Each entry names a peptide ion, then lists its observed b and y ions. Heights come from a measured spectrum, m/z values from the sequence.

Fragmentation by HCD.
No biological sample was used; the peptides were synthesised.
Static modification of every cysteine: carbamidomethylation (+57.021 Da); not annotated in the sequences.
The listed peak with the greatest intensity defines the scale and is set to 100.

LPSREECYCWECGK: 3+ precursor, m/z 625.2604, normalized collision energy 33
147.113	7	y1
204.134	19	y2
211.144	5	b2
340.147	1	y5^2
364.165	47	y3
420.162	4	y6^2
436.700	4	b7^2
493.208	28	y4
501.694	1	y7^2
583.320	1	b5
679.287	43	y5
712.362	6	b6
788.802	3	y11^2
832.319	40	y12^2
839.317	37	y6
880.845	100	y13^2
1002.381	8	y7
1035.456	7	b8
1162.411	2	y8
1195.487	3	b9
1420.497	1	y10

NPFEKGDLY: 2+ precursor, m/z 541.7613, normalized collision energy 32
182.081	100	y1
212.103	8	b2
295.165	10	y2
359.171	7	b3
394.682	2	b7^2
410.192	1	y3
436.213	1	y7^2
467.214	1	y4
484.740	44	y8^2
488.214	4	b4
595.309	14	y5
616.309	1	b5
673.330	2	b6
724.351	20	y6
788.357	11	b7
871.420	22	y7
901.441	5	b8
968.472	3	y8

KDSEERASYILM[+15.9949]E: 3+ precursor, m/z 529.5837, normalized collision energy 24
148.060	54	y1
295.096	30	y2
408.180	8	y3
533.744	17	b9^2
590.286	77	b10^2
646.828	100	b11^2
720.345	36	b12^2
1179.564	3	b10

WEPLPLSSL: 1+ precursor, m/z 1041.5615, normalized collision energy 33
132.102	1	y1
219.134	3	y2
306.166	11	y3
316.129	39	b2
413.182	10	b3
419.250	4	y4
516.303	100	y5
526.266	7	b4
629.387	4	y6
726.440	15	y7
736.403	1	b6
823.435	1	b7

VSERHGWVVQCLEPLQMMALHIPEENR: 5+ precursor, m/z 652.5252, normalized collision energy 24
175.119	1	y1
187.108	1	b2
289.162	2	y2
322.654	2	y5^2
393.540	6	b10^3
426.709	1	b7^2
446.884	14	b11^3
447.553	5	y11^3
447.725	2	y7^2
476.243	4	b8^2
484.579	8	b12^3
490.239	3	y12^3
504.267	1	y8^2
525.778	8	b9^2
527.593	6	b13^3
527.934	5	y13^3
539.786	4	y9^2
559.944	4	b14^3
560.285	58	y14^3
589.807	28	b10^2
603.299	1	y15^3
605.306	9	y10^2
640.325	1	b16^3
640.994	1	y16^3
644.300	22	y5
669.822	62	b11^2
670.826	37	y11^2
726.364	36	b12^2
734.855	25	y12^2
757.384	6	y6
790.886	65	b13^2
791.397	64	y13^2
839.412	2	b14^2
839.924	100	y14^2
852.411	2	b7
894.443	4	y7
895.954	6	b15^2
904.445	11	y15^2
951.480	2	b8
959.983	2	b16^2
960.987	2	y16^2
1007.527	1	y8
1050.548	2	b9

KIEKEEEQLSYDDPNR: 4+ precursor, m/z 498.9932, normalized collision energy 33
175.119	13	y1
193.611	21	y3^2
242.186	2	b2
251.124	3	y4^2
289.162	11	y2
308.638	1	y5^2
371.229	7	b3
379.208	1	b6^2
386.215	100	y3
390.170	1	y6^2
405.547	3	b10^3
443.729	3	b7^2
501.242	18	y4
507.759	12	b8^2
564.301	6	b9^2
607.817	6	b10^2
616.269	21	y5
628.366	1	b5
689.348	1	b11^2
746.862	2	b12^2
757.409	2	b6
779.332	7	y6
804.375	1	b13^2
866.364	2	y7
886.452	2	b7
1014.510	2	b8
1127.594	1	b9
1214.626	1	b10

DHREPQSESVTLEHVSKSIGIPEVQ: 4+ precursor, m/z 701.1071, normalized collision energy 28
147.076	100	y1
246.145	48	y2
253.093	6	b2
318.148	1	b5^2
382.178	13	b6^2
409.194	2	b3
425.694	5	b7^2
472.240	70	y4
490.215	14	b8^2
533.731	13	b9^2
538.237	4	b4
549.257	12	b14^3
582.280	4	b15^3
583.265	6	b10^2
633.789	10	b11^2
642.346	2	y6
647.362	2	y12^2
680.360	2	y19^3
683.000	4	b18^3
690.331	7	b12^2
739.701	8	b20^3
754.852	11	b13^2
777.396	19	b21^3
809.747	7	b22^3
823.382	7	b14^2
852.761	18	b23^3
872.916	12	b15^2
885.784	5	b24^3
916.432	8	b16^2
980.480	4	b17^2
1057.589	5	y10
1109.048	8	b20^2
1165.590	14	b21^2

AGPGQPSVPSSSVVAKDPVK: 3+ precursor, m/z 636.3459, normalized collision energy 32
129.066	3	b2
147.113	19	y1
172.121	2	y3^2
226.119	6	b3
246.181	3	y2
283.140	78	b4
329.200	1	y6^2
343.234	72	y3
378.734	7	y7^2
411.199	33	b5
428.269	1	y8^2
471.785	1	y9^2
508.251	1	b6
515.301	2	y10^2
558.817	2	y11^2
586.356	10	y5
595.283	2	b7
607.343	70	y12^2
656.877	17	y13^2
657.393	36	y6
694.352	10	b8
700.393	5	y14^2
748.920	100	y15^2
756.461	35	y7
782.902	1	b17^2
841.460	5	y17^2
855.530	8	y8
889.986	1	y18^2
942.562	7	y9
1029.594	6	y10
1052.501	2	b12
1116.626	8	y11
1213.679	75	y12
1312.747	2	y13
1399.779	2	y14
1496.832	2	y15

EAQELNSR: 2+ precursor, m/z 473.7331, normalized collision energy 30
175.119	21	y1
201.087	7	b2
245.143	2	y4^2
262.151	27	y2
329.146	5	b3
373.693	5	y6^2
376.194	73	y3
458.188	1	b4
489.278	81	y4
618.321	100	y5
685.315	5	b6
746.379	39	y6
817.416	6	y7

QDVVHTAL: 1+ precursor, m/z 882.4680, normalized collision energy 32
244.093	26	b2
343.161	71	b3
441.246	100	y4
442.230	25	b4
540.314	17	y5
579.289	56	b5
639.382	7	y6
680.336	43	b6
751.373	20	b7

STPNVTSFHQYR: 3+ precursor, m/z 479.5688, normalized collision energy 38
175.119	43	y1
189.087	28	b2
302.154	32	y4^2
338.182	26	y2
375.688	12	y5^2
419.204	19	y6^2
466.241	53	y3
469.728	24	y7^2
499.251	2	b5
519.262	7	y8^2
576.283	7	y9^2
603.300	57	y4
624.810	2	y10^2
750.368	29	y5
837.400	61	y6
938.448	100	y7
1037.516	23	y8
1151.559	18	y9